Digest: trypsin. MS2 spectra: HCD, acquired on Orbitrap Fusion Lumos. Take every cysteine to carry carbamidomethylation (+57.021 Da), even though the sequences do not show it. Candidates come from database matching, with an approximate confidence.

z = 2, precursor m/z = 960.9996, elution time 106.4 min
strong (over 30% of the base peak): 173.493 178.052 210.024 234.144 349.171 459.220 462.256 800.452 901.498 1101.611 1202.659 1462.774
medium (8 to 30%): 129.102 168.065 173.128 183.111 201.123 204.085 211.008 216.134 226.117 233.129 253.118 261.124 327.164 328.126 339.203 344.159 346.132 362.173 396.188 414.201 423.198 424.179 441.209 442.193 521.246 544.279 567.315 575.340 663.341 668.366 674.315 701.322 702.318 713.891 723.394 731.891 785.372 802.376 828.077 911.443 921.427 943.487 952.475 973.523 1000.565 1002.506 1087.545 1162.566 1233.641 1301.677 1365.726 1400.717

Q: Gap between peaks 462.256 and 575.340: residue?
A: Gap of 113.084 observed, consistent with residue mass 113.084 for leucine or isoleucine (L/I).

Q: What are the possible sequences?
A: LSGSNPYTTVTPQIIN(+0.98)SK
Confidence: 99%
Also possible: -

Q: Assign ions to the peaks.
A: 129.102 is y1-H2O, 173.128 is a2, 183.111 is b2-H2O, 201.123 is b2, 216.134 is y2-H2O, 226.117 is internal PQ, 233.129 is internal PY-CO, 234.144 is y2, 261.124 is internal PY, 327.164 is b4-H2O, 339.203 is internal PQI, 344.159 is internal PYT-H2O, 346.132 is internal SGSN, 349.171 is y3, 362.173 is internal PYT, 441.209 is b5-H2O, 442.193 is b5-NH3, 459.220 is b5, 462.256 is y4, 567.315 is internal PQIIN(+0.98), 575.340 is y5, 701.322 is b7-H2O, 731.891 is y13 2+, 800.452 is y7, 802.376 is b8-H2O, 901.498 is y8, 921.427 is b9, 952.475 is precursor-NH3 2+, 1000.565 is y9, 1101.611 is y10, 1202.659 is y11, 1365.726 is y12, 1462.774 is y13

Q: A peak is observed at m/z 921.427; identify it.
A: The identity of the m/z 921.427 peak is b9: the first 9 residues (LSGSNPYTT), charge 1+.

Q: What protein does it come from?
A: Alpha-actinin-4 (Actn4, P57780), residues 606 to 623.

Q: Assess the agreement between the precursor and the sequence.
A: Using the theoretical m/z of 960.9993, one obtains an error of +0.3 ppm.

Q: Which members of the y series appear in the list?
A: y2, y3, y4, y5, y7, y8, y9, y10, y11, y12 and y13.